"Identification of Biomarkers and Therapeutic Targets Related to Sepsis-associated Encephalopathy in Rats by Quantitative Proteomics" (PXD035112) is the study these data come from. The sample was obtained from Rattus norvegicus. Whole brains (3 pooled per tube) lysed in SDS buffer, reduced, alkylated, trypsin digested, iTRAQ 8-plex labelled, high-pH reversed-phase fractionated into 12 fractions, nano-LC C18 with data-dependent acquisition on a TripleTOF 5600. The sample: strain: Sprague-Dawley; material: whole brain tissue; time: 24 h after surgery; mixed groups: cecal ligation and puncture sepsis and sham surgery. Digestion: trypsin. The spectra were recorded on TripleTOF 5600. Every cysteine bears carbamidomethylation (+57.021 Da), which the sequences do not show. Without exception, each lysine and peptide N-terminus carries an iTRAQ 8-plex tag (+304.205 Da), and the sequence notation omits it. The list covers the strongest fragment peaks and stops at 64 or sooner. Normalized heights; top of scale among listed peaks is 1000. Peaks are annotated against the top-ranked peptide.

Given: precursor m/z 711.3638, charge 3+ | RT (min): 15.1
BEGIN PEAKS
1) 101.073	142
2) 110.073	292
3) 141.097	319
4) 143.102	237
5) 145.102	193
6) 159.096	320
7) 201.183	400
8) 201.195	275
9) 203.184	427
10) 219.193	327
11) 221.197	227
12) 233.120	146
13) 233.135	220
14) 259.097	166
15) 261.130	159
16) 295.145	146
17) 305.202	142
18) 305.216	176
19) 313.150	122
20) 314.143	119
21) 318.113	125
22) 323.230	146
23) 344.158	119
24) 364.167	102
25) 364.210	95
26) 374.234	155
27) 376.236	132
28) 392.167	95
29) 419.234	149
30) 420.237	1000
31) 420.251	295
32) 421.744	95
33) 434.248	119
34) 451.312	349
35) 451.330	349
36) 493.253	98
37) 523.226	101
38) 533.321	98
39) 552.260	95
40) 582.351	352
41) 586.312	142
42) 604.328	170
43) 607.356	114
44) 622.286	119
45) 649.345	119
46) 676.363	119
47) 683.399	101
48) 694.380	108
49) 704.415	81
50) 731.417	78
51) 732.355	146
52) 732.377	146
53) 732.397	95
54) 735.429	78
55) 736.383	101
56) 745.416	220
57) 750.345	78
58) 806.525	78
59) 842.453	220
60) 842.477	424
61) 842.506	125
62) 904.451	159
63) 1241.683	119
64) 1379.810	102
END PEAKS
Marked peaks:
313.150	internal-PSQ
420.237	b1
421.744	y4²⁺
451.312	y1
582.351	y2
586.312	b3-H2O
604.328	b3
732.377	b4
745.416	y3
842.477	y4
Sequence: DPSQIDSNEPYMK, 0.99
PTMs: only the fixed ones; Formula: C78[13C]14H146N22[15N]2O31S; Mass error: -1.0 ppm; Share of listed intensity explained: 25%; Cleavages seen: 7 of 12; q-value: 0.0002; From protein: Eukaryotic translation initiation factor 3 subunit I (Eif3i, B0BNA7); Residues: 129-141; Protein's organism: Rattus norvegicus; Measured neutral mass: 2131.070 Da